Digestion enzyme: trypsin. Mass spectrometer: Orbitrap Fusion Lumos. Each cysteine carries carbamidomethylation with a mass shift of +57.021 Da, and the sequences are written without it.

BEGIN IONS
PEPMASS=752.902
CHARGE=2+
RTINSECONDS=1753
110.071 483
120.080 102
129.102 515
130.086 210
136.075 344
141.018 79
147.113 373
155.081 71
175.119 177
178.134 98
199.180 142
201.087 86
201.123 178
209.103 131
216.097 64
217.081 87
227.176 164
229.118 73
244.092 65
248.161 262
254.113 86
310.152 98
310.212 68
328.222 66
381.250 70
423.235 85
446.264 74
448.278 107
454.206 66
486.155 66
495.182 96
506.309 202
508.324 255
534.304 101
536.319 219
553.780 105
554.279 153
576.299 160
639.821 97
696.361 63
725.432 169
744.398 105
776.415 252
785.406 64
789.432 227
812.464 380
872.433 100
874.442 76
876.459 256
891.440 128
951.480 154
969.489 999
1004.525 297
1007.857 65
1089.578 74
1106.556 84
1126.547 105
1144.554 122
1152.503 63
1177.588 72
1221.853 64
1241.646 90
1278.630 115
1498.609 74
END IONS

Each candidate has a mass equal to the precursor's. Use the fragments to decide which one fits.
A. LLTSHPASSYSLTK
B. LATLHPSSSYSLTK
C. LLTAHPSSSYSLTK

C (LLTAHPSSSYSLTK). Count of matched b and y ions: 11 for A, 11 for B and 16 for C.

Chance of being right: 99%
Fragment annotation:
m/z 110.07: Imm-H
m/z 129.10: y1-H2O+
m/z 130.09: y1-NH3+
m/z 136.08: Imm-Y
m/z 147.11: y1+
m/z 199.18: a2+
m/z 201.12: int SL
m/z 209.10: int AH
m/z 227.18: b2+
m/z 248.16: y2+
m/z 310.15: int TAH
m/z 310.21: b3-H2O+
m/z 328.22: b3+
m/z 381.25: b4-H2O+
m/z 423.24: int LTAH
m/z 448.28: y4+
m/z 508.32: a5+
m/z 536.32: b5+
m/z 553.78: y10++
m/z 639.82: y12++
m/z 696.36: y13++
m/z 744.40: precursor-NH3++
m/z 785.41: y7+
m/z 789.43: b8-H2O+
m/z 872.43: y8+
m/z 876.46: b9-H2O+
m/z 951.48: y9-H2O+
m/z 969.49: y9+
m/z 1106.56: y10+
m/z 1126.55: b11-H2O+
m/z 1144.55: b11+
m/z 1177.59: y11+
m/z 1278.63: y12+